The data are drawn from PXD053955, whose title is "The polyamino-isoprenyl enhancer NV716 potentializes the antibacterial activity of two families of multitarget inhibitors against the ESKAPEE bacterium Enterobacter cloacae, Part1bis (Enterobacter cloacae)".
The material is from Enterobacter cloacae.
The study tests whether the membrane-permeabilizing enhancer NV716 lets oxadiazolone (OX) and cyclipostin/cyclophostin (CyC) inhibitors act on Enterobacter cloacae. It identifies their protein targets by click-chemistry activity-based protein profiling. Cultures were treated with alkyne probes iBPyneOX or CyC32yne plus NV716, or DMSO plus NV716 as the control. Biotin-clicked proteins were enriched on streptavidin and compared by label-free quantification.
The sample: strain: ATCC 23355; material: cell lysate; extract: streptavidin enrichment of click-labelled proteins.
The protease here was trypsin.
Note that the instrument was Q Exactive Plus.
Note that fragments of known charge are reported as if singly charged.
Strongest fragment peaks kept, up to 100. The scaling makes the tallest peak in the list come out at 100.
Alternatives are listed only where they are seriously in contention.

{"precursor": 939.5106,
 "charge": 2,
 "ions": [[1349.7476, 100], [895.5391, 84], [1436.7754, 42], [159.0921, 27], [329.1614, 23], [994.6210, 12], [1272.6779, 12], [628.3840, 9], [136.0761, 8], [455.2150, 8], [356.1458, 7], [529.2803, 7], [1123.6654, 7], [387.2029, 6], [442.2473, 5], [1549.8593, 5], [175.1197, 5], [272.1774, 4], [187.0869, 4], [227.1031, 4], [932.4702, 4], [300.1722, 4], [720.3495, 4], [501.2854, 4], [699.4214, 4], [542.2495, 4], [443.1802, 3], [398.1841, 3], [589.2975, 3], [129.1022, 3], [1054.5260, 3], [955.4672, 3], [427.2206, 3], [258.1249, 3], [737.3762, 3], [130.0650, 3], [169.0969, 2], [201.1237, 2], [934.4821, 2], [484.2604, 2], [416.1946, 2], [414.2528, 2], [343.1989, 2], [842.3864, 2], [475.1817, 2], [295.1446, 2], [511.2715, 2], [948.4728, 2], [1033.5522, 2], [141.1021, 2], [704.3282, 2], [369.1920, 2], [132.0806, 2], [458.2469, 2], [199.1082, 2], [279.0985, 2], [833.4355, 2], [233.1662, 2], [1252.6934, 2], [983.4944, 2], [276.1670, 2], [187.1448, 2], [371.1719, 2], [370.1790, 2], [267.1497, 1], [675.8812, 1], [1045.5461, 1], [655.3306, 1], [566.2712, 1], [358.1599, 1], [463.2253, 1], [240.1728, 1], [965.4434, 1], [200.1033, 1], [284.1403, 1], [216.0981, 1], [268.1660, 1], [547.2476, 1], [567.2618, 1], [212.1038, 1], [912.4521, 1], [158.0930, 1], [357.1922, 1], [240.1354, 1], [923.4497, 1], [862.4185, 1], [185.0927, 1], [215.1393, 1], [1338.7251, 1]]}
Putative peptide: AAWLSPEEVPVAPITAAR, confident
Modifications: none
Molecular formula: C86H136N22O25
Backbone bonds with an ion: 10 of 17
Protein's organism: Enterobacter cloacae
Order taken from the database: A1-W3, P10-V11, P13-A17
What each peak is: AP-CO internal (141.1021), y1-NH3 (158.0930), immonium W (159.0921), AP internal (169.0969), y1 (175.1197), SP internal (185.0927), IT-CO internal (187.1448), PE-CO internal (199.1082), LS internal (201.1237), IT internal (215.1393), PE internal (227.1031), AW internal (258.1249), PVA internal (268.1660), y3-NH3 (300.1722), b3 (329.1614), PEE internal (356.1458), EEV internal (358.1599), WLS-H2O internal (369.1920), WLS internal (387.2029), a4 (414.2528), LSPE internal (427.2206), b4 (442.2473), SPEE internal (443.1802), PEEV internal (455.2150), AWLS internal (458.2469), WLSP internal (484.2604), a5 (501.2854), b5-H2O (511.2715), b5 (529.2803), y6 (628.3840), y7 (699.4214), b7-H2O (737.3762), y9 (895.5391), b9 (983.4944), y10 (994.6210), y11 (1123.6654), y12 (1252.6934), y13 (1349.7476), y14 (1436.7754), y15 (1549.8593)